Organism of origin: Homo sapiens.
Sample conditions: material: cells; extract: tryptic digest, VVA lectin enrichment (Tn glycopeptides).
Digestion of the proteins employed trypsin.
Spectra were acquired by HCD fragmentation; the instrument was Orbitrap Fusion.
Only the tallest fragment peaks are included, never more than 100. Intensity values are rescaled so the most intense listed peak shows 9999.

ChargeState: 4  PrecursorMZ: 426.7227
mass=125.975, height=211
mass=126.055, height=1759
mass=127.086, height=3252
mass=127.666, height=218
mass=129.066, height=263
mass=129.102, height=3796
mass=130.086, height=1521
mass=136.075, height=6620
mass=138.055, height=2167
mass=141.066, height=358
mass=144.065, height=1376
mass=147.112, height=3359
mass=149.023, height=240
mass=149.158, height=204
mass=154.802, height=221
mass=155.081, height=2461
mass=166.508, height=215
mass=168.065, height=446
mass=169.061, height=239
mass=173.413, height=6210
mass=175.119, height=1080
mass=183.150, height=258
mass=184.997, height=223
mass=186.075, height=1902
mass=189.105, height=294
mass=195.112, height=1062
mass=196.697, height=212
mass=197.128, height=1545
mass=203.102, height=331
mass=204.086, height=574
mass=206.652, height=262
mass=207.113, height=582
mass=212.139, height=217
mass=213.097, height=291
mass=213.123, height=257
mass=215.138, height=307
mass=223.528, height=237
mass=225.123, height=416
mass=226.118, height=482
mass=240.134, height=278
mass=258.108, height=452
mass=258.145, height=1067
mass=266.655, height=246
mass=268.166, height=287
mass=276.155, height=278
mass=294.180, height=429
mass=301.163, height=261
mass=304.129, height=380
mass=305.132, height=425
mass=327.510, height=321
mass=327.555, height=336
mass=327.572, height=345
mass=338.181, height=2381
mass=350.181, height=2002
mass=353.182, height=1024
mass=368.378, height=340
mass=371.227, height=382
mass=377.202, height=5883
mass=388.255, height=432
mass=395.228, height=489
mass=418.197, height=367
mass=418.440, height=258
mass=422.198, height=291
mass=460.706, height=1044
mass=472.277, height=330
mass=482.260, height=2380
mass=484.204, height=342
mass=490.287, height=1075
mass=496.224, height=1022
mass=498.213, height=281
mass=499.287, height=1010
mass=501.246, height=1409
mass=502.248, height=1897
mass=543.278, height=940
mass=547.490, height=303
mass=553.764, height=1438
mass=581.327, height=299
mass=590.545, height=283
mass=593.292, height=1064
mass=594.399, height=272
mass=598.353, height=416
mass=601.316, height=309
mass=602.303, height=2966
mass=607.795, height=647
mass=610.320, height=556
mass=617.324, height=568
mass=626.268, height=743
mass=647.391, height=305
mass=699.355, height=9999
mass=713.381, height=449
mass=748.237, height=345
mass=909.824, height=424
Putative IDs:
1. KIEQVDKEDEITEK	0.99
Modified residues: none | Intensity explained: 30% | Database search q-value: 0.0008
Labelled peaks: 129.102 = y1-H2O | 130.086 = y1-NH3 | 147.112 = y1 | 189.105 = y3^2 | 258.145 = y2-H2O | 276.155 = y2 | 301.163 = y5-H2O^2 | 371.227 = b3 | 377.202 = y3 | 472.277 = y4-H2O | 482.260 = b4-NH3 | 490.287 = y4 | 499.287 = b4 | 543.278 = b9^2 | 553.764 = y9^2 | 581.327 = b5-NH3 | 598.353 = b5 | 601.316 = y5-H2O | 602.303 = y5-NH3 | 607.795 = b10^2 | 713.381 = b6